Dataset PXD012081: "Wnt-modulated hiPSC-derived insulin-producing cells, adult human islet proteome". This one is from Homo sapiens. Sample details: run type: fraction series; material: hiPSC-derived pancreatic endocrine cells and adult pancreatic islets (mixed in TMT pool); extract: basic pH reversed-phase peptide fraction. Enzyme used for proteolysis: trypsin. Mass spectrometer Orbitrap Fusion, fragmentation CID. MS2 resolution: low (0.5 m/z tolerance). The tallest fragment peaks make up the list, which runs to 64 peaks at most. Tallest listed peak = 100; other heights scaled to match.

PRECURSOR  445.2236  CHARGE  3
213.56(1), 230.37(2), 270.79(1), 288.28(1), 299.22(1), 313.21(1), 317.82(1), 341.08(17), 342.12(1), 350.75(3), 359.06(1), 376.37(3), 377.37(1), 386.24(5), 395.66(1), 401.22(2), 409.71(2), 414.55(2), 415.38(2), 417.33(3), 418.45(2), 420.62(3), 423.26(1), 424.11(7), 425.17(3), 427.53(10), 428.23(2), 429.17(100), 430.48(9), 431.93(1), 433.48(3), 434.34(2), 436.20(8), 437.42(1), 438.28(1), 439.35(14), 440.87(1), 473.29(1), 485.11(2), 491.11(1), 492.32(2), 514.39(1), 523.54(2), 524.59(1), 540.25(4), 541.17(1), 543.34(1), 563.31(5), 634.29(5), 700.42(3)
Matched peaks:
mz,ion
540.25,y4
700.42,y5
350.75,y5++
386.24,y6++
563.31,b3
634.29,b4
439.35,precursor-H2O+++
541.17,y4 13C
Best match: [TMT6plex]-DFAAC[Carbamidomethyl]N[Deamidated]HLR
Confidence in the match: 95%
Other contenders: none found
Calculated mass: 1332.6448 Da
Bonds covered: 3 of 8
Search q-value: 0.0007
Protein: Pancreatic triacylglycerol lipase (PNLIP, P16233)
Protein's organism: Homo sapiens
Measured neutral mass: 1332.649 Da
Residues whose order the peaks leave open: D1-A3, N6-R9